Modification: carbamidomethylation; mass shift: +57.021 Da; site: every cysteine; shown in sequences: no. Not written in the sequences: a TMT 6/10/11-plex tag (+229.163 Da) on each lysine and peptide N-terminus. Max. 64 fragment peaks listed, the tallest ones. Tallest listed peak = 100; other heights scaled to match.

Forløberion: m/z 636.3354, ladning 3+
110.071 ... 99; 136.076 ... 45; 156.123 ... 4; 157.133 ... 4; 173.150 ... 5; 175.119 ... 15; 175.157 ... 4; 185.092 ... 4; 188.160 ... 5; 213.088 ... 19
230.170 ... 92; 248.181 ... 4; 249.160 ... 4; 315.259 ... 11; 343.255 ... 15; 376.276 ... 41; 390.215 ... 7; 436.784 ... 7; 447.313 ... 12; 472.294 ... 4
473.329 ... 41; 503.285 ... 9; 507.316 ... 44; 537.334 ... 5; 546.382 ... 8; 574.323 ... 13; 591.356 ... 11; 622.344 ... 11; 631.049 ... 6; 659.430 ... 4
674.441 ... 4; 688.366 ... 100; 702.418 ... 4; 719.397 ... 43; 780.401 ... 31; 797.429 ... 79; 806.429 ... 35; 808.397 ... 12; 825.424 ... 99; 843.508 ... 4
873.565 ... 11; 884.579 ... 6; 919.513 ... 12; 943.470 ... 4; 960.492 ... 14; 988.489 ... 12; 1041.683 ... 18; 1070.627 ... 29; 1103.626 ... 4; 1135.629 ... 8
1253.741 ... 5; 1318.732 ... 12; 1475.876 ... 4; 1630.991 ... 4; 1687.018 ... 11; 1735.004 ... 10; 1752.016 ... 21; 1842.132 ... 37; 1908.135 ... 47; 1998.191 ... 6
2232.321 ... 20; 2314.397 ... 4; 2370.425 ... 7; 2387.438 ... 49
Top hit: ICANHYISPDMK
Estimated confidence: very strong, 99%
Competing matches: none close
Chemical formula: C78[13C]8H137N19[15N]2O23S2
Monoisotopic mass: 1905.9847 Da
Precursor mass error: -0.2 ppm
Bond coverage: 11 of 11
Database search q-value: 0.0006
Precursor neutral mass: 1905.984 Da
Residues whose order the peaks leave open: none
Peak labels: 110.071 [imm. H], 136.076 [imm. Y], 185.092 [int SP], 213.088 [int PD], 230.170 [whole tag], 315.259 [a1], 343.255 [b1], 376.276 [y1], 503.285 [b2], 507.316 [y2], 574.323 [b3], 622.344 [y3], 688.366 [b4], 719.397 [y4], 797.429 [a5], 806.429 [y5], 808.397 [b5-NH3], 825.424 [b5], 919.513 [y6], 960.492 [a6], 988.489 [b6]

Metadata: Species sampled: Homo sapiens. Experimental condition: material: esophageal biopsy; multiplexed: Barrett's esophagus, paired adjacent normal and non-Barrett's control biopsies. Enzymatic digestion was performed using trypsin. Tandem mass spectra were obtained on Q Exactive HF-X. Note that fragments of known charge are reported as if singly charged.